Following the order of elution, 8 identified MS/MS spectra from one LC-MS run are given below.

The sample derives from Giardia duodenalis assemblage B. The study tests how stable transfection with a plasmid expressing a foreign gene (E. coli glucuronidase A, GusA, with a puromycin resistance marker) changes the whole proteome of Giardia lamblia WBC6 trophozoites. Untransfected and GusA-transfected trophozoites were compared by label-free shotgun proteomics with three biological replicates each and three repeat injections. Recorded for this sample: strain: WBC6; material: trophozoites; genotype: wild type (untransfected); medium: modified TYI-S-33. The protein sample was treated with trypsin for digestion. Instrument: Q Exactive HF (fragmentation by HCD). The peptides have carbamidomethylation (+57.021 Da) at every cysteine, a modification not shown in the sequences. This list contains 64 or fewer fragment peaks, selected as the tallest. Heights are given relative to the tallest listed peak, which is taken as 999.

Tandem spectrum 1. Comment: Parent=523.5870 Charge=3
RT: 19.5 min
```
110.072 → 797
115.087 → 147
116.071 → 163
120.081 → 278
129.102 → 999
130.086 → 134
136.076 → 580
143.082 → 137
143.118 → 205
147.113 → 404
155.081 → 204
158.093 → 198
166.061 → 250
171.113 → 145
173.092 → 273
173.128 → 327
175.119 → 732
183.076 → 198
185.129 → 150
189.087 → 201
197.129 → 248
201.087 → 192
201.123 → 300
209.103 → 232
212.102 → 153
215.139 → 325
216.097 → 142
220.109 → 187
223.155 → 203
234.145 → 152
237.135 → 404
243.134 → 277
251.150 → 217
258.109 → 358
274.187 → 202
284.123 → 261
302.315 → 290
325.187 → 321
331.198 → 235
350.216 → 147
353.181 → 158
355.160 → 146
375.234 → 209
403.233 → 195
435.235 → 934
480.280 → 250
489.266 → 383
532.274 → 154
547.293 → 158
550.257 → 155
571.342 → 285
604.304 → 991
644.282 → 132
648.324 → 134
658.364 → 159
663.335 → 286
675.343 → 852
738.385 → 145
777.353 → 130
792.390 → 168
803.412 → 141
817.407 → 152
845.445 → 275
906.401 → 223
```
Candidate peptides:
1. STHIHNSELDPYR (99%)
Assigned peaks:
110.072: immonium H
136.076: immonium Y
158.093: y1-NH3
175.119: y1
189.087: b2
435.235: y3
550.257: y4
663.335: y5
777.353: b7
792.390: y6
906.401: b8

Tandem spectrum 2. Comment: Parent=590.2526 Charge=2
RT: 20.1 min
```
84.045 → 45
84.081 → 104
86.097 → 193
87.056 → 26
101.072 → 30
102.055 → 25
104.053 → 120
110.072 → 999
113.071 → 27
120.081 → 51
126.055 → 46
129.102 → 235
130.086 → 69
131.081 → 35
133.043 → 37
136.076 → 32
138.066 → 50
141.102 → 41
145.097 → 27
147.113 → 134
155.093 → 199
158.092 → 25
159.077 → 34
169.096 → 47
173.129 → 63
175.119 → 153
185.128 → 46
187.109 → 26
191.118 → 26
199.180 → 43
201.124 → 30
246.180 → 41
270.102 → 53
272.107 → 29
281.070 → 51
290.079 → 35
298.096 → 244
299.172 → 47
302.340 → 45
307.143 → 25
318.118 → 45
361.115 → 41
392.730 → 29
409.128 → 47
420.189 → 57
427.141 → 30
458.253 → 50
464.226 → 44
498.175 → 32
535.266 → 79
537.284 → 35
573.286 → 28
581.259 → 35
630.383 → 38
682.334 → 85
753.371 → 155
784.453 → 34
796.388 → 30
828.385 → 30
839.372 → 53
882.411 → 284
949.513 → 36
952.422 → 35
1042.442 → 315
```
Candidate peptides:
1. HCEAFASMAR (99%)
Assigned peaks:
84.045: immonium E-H2O
102.055: immonium E
104.053: immonium M
110.072: immonium H
120.081: immonium F
131.081: int AS-CO
133.043: immonium C(cam)
158.092: y1-NH3
159.077: int AS
175.119: y1
270.102: a2
290.079: int CE
298.096: b2
361.115: int CEA
409.128: b3-H2O
427.141: b3
464.226: y4
498.175: b4
535.266: y5
682.334: y6
753.371: y7
882.411: y8
1042.442: y9

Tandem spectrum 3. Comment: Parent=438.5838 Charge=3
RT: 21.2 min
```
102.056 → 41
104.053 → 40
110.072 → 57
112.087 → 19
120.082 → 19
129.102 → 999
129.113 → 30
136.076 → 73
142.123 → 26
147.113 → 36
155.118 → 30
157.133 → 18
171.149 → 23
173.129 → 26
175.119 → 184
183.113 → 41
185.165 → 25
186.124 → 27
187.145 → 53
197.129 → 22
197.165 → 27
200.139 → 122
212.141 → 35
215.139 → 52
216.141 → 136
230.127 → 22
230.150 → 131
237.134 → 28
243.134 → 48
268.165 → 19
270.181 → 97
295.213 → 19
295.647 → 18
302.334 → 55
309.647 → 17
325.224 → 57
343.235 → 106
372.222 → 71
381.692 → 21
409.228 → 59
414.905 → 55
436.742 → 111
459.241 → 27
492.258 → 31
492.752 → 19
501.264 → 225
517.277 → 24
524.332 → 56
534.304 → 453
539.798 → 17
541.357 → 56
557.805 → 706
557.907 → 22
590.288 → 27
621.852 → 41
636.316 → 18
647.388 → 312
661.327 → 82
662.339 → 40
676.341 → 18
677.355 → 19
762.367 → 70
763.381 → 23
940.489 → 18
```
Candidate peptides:
1. AKLEEAMPIRR (99%)
Assigned peaks:
102.056: immonium E
104.053: immonium M
112.087: immonium R-NH3
129.113: immonium R
175.119: y1
183.113: b2-NH3
200.139: b2
295.213: b3-H2O
372.222: y6++
414.905: y10+++
436.742: y7++
492.752: y8-NH3++
501.264: y8++
524.332: y4-NH3
541.357: y4
557.805: y9++
621.852: y10++

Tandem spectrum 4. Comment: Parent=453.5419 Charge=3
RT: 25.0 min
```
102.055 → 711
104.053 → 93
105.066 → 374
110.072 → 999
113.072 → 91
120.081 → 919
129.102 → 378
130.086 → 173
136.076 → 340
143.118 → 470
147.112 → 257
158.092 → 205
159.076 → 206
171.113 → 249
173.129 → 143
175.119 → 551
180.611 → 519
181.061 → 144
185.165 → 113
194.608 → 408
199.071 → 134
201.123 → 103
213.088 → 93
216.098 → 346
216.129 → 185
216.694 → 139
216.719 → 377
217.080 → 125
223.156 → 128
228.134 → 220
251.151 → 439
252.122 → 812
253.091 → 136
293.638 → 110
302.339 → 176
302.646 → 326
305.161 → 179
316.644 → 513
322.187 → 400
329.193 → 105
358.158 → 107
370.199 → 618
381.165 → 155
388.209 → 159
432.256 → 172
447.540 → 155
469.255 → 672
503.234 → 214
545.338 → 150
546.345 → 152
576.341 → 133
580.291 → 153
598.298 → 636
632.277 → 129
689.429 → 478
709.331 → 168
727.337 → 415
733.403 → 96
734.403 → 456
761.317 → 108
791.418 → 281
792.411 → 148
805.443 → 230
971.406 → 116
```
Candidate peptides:
1. HLHDEEEFFR (99%)
Assigned peaks:
102.055: immonium E
110.072: immonium H
120.081: immonium F
158.092: y1-NH3
175.119: y1
194.608: b3++
223.156: a2
251.151: b2
252.122: b4++
253.091: int HD
305.161: y2-NH3
316.644: b5++
322.187: y2
370.199: b3-H2O
381.165: b6++
388.209: b3
447.540: p-H2O+++
469.255: y3
503.234: b4
580.291: y4-H2O
598.298: y4
632.277: b5
709.331: y5-H2O
727.337: y5
761.317: b6
971.406: y7

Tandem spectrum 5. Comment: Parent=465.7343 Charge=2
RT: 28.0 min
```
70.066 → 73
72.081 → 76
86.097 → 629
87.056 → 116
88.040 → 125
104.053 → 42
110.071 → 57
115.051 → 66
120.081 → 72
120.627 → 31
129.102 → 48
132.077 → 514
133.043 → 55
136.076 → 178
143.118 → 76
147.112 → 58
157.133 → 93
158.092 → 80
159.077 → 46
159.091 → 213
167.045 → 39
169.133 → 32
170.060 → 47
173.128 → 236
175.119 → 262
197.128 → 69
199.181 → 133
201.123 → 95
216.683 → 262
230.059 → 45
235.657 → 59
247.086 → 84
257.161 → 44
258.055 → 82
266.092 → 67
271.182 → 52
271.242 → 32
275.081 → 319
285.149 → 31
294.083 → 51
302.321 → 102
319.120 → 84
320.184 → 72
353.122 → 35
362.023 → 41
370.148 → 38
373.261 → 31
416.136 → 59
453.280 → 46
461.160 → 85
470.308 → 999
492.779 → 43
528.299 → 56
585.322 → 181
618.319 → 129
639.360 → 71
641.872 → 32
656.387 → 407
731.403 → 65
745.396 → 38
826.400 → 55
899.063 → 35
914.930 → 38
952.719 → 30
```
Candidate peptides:
1. NCWPVVR (99%)
Assigned peaks:
70.066: immonium P
72.081: immonium V
87.056: a1
133.043: immonium C(cam)
158.092: y1-NH3
159.091: immonium W
169.133: int PV-CO
175.119: y1
197.128: int PV
235.657: y4++
247.086: a2
257.161: y2-NH3
258.055: b2-NH3
275.081: b2
320.184: y5-NH3++
453.280: y4-NH3
461.160: b3
470.308: y4
639.360: y5-NH3
656.387: y5

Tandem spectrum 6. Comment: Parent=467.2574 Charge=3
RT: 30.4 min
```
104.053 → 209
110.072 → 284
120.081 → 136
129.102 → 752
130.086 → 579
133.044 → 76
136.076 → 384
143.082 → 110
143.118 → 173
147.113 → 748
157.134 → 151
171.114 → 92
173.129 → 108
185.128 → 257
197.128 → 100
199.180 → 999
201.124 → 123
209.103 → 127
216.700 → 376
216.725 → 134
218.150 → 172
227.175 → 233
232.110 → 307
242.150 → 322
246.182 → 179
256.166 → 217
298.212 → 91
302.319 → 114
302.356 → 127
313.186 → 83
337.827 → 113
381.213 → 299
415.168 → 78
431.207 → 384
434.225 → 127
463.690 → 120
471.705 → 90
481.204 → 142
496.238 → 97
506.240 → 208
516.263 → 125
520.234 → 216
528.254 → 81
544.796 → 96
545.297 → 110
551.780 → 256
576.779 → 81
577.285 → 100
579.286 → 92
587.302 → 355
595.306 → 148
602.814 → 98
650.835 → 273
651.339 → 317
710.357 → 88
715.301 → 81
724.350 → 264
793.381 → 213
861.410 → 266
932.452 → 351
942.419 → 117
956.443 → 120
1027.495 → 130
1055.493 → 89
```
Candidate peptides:
1. ILAAVAHEVDYAK (99%)
Assigned peaks:
110.072: immonium H
129.102: y1-H2O
130.086: y1-NH3
136.076: immonium Y
143.082: int AA
143.118: int AV-CO
147.113: y1
157.134: int LA-CO
171.114: int AV
185.128: int LA
199.180: a2
201.124: y2-NH3
209.103: int AH
218.150: y2
227.175: b2
242.150: int AAV
256.166: int LAA
298.212: b3
313.186: int AAVA
381.213: y3
431.207: y7++
481.204: int HEVD
496.238: y4
516.263: y9++
551.780: y10++
587.302: y11++
595.306: y5
724.350: y6
861.410: y7
932.452: y8

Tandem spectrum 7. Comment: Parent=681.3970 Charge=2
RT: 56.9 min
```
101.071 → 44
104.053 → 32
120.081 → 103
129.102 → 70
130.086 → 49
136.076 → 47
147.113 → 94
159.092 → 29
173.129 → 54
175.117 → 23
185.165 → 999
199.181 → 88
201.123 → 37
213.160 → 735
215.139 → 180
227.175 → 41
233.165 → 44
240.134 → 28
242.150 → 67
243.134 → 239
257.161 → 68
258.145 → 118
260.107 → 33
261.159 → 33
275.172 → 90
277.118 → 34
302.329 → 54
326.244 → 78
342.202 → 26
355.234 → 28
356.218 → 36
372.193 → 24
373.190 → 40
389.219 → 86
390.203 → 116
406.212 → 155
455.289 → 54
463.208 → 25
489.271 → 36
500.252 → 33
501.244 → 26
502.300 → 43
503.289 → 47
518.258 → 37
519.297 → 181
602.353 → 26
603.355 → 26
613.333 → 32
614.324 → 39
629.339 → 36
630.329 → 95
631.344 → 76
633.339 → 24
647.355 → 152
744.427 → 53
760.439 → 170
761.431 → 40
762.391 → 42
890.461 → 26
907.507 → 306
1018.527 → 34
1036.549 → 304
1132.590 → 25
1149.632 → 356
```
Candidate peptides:
1. VIIEFLQLMQK (99%)
Assigned peaks:
101.071: immonium Q
104.053: immonium M
120.081: immonium F
129.102: y1-H2O
130.086: y1-NH3
147.113: y1
185.165: a2
199.181: int II-CO
213.160: b2
215.139: int IE-CO
227.175: int II
233.165: int FL-CO
242.150: int LQ
243.134: int IE
257.161: y2-H2O
258.145: y2-NH3
260.107: int MQ
261.159: int FL
275.172: y2
277.118: int EF
326.244: b3
355.234: int LQL
356.218: int IIE
372.193: int IEF-H2O
373.190: int QLM
389.219: int FLQ
390.203: int IEF
406.212: y3
455.289: b4
502.300: int FLQL
503.289: int IIEF
518.258: int EFLQ
519.297: y4
602.353: b5
630.329: y5-NH3
647.355: y5
760.439: y6
907.507: y7
1036.549: y8
1149.632: y9

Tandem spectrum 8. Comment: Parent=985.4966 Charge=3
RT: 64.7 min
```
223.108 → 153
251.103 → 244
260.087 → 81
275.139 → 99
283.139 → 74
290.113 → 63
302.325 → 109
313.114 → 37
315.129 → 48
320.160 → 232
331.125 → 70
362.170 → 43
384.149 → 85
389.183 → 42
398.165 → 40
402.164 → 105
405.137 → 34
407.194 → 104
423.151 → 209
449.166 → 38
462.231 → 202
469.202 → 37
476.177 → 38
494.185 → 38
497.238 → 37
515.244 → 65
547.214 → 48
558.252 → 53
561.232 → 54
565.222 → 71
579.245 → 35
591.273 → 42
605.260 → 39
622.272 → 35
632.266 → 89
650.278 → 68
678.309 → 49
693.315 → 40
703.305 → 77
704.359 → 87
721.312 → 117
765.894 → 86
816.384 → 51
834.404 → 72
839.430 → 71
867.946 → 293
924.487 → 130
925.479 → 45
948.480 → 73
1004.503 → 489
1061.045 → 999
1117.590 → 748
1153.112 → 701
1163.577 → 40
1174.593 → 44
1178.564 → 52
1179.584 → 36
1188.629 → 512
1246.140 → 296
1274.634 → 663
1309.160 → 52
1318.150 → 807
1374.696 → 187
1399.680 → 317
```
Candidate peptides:
1. GVYSGDAAILCIGFRPVTEMILESAER (99%)
Assigned peaks:
223.108: y4-NH3++
251.103: int YS
260.087: int SGD
315.129: int GDAA
320.160: b3
331.125: int SGDA
389.183: b4-H2O
407.194: b4
423.151: int YSGD
462.231: y4
561.232: b6-H2O
579.245: b6
591.273: y5
632.266: b7-H2O
650.278: b7
703.305: b8-H2O
704.359: y6
721.312: b8
765.894: y13++
816.384: b9-H2O
834.404: b9
839.430: b16++
867.946: y15++
924.487: y16++
948.480: y8
1004.503: y17++
1061.045: y18++
1117.590: y19++
1153.112: y20++
1178.564: y10
1188.629: y21++
1246.140: y22++
1274.634: y23++
1309.160: y24-H2O++
1318.150: y24++
1374.696: y12
1399.680: y25++